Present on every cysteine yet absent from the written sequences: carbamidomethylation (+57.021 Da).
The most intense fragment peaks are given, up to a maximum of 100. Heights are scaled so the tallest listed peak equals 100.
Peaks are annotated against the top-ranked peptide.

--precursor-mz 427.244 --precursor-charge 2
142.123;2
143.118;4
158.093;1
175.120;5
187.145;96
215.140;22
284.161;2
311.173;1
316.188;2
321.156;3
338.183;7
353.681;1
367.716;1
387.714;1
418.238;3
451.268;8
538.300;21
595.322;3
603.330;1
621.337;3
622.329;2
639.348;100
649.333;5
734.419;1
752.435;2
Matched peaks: y(1) 175.12 | y(2) 338.18 | y(3) 451.27 | y(4) 538.30 | y(5) 639.35 | y(6) 752.44 | b(2) 215.14 | b(3) 316.19 | y(1)-NH3 158.09 | y(2)-NH3 321.16 | y(5)-H2O 621.34 | y(5)-H2O^2 311.17 | y(6)-H2O 734.42 | y(6)-H2O^2 367.72 | a(2) 187.15 | p-H2O^2 418.24
What it could be:
1. TLTSLYR (99%)
Monoisotopic mass: 852.4705 Da | Explained intensity: 92% | Source protein: Diablo IAP-binding mitochondrial protein (DIABLO, Q9NR28) | Position in protein: 109-115 | Species: Homo sapiens | Residues the ladder does not order: none

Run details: Sample source (organism): Homo sapiens. Note that fragmentation was by HCD.